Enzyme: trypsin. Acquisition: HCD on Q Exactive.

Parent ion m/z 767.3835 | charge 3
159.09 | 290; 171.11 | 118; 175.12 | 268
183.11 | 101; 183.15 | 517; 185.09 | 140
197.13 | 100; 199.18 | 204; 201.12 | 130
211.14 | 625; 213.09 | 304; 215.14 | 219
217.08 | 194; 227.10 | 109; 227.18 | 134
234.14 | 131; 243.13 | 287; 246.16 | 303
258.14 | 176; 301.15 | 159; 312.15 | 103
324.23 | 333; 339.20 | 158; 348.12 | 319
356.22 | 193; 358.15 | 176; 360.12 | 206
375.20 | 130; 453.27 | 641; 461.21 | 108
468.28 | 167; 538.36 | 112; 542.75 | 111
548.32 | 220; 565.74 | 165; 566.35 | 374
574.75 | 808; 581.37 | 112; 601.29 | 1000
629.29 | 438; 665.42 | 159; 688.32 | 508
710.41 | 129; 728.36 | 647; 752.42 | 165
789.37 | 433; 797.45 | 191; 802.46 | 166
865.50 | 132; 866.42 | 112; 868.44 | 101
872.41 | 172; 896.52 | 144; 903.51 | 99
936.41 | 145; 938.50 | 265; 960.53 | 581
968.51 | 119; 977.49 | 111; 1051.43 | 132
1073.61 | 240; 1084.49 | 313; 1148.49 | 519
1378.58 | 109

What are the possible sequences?
* SGIPLIEIVTEPDM(+15.99)TSPEEAR (prob. 0.98)

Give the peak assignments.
{"175.12": "y1", "246.16": "y2", "258.14": "b3", "301.15": "y5(2+)", "324.23": "IPL internal", "356.22": "LIE internal", "360.12": "PDM(+15.99) internal", "375.20": "y3", "453.27": "PLIE internal", "468.28": "b5", "542.75": "y10-CH4SO(2+)", "565.74": "y10-H2O(2+)", "566.35": "PLIEI internal", "574.75": "y10(2+)", "581.37": "b6", "601.29": "y5", "665.42": "PLIEIV internal", "688.32": "y6", "710.41": "b7", "789.37": "y7", "872.41": "y8-CH4SO", "936.41": "y8", "1051.43": "y9", "1084.49": "y10-CH4SO", "1148.49": "y10", "1378.58": "y12"}
Probable co-eluting peptide: TDMLLGTGLVGGIMR/2 at m/z 767.41, with b2 217.08, b3 348.12, b4 461.21, y8 802.46, y9 903.51, y10 960.53, y11 1073.61